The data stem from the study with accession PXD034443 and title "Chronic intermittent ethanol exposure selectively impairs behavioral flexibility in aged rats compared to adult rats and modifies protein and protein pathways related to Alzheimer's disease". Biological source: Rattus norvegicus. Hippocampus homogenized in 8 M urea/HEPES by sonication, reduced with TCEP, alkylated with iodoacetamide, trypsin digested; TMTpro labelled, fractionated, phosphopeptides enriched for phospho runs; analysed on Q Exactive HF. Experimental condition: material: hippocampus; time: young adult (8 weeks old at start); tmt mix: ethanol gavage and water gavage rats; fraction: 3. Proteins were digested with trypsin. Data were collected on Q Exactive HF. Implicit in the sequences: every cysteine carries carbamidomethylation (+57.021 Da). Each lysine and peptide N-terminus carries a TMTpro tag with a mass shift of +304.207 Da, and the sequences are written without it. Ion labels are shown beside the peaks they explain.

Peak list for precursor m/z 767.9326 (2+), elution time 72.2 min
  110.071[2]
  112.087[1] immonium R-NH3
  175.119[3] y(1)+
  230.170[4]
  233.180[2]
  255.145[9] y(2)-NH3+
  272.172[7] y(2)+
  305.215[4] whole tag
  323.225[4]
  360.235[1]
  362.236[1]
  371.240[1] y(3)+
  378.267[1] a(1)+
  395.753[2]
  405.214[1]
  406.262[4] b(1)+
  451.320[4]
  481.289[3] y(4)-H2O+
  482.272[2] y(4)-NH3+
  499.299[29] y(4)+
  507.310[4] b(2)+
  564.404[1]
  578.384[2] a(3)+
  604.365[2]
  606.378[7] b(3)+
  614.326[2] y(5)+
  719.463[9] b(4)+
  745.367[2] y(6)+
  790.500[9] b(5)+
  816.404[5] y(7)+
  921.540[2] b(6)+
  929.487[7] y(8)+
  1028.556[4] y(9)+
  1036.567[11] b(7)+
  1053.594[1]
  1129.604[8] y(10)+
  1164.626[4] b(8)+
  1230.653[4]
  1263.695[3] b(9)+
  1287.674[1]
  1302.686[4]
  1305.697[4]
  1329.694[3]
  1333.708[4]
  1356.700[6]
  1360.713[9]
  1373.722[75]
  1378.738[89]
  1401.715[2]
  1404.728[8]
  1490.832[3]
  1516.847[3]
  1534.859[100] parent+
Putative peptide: TTVLAMDQVPR 0.99
Formula: C60[13C]7H116N16[15N]2O20S
Monoisotopic mass: 1533.8510 Da
Precursor mass error: -0.2 ppm
Intensity explained: 50%
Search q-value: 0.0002
Protein: proton-translocating NAD(P)(+) transhydrogenase (Nnt, A0A8I6A0P0)
Residues: 227-237
Protein's organism: Rattus norvegicus
Measured neutral mass: 1533.851 Da